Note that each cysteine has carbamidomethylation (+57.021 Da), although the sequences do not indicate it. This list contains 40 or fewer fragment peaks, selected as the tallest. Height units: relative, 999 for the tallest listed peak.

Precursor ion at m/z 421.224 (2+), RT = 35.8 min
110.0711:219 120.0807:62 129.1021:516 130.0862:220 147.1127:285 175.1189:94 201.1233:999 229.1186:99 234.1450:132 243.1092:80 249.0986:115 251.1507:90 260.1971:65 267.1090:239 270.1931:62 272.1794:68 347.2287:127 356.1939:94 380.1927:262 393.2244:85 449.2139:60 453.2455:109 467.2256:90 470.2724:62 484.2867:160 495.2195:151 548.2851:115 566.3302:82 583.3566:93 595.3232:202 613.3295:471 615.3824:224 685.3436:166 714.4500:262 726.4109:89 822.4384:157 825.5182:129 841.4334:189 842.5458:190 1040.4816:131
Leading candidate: DIEHISK [0.99]
PTMs: none
Theoretical neutral mass: 840.4341 Da
Cleavages seen: 6 of 6
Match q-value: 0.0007
Ion assignments:
110.0711: immonium H
129.1021: y1-18
130.0862: y1-17
147.1127: y1
201.1233: a2
229.1186: b2
234.1450: y2
249.0986: internal EH-18
251.1507: internal HI
267.1090: internal EH
347.2287: y3
380.1927: internal IEH
467.2256: a4
484.2867: y4
495.2195: b4
595.3232: y5-18
613.3295: y5
726.4109: y6

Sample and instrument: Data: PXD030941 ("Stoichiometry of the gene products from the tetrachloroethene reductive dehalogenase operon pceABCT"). Protein cleavage by trypsin. Which instrument? Orbitrap Exploris 480.